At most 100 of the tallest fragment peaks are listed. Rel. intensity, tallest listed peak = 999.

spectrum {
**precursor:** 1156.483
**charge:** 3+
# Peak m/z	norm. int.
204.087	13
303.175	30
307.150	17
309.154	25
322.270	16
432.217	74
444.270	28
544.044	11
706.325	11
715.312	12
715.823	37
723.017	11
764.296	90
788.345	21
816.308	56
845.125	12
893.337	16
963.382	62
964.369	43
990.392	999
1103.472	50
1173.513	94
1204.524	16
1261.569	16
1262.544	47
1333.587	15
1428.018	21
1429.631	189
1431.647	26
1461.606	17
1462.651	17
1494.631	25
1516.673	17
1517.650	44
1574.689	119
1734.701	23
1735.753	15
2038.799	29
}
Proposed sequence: C[Pyro-carbamidomethyl]APGYFHFPLC[Carbamidomethyl]QLC[Carbamidomethyl]GC[Carbamidomethyl]SPAGTLPEGC[Carbamidomethyl]DEAGR, probability 0.65 or none of these, probability 0.35
Peak labels: 303.175 (y3 +AGR) | 432.217 (y4 +E) | 764.296 (y7 +GC[Carbamidomethyl]D) | 893.337 (y8 +E) | 990.392 (y9 +P) | 1103.472 (y10 +L) | 1204.524 (y11 +T) | 1429.631 (y14 +PAG) | 715.312 (y14++) | 1516.673 (y15 +S) | 816.308 (b7) | 963.382 (b8 +F) | 1173.513 (b10 +PL) | 1461.606 (b12 +C[Carbamidomethyl]Q) | 1574.689 (b13 +L) | 1734.701 (b14 +C[Carbamidomethyl]) | 2038.799 (b17 +GC[Carbamidomethyl]S) | 706.325 (y14-H2O++)

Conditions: Species sampled: Homo sapiens. Experimental condition: material: kidney glomeruli (laser-microdissected, FFPE biopsy); clinical group: membranous nephropathy. Proteolysis was carried out with trypsin. Instrument: Q Exactive.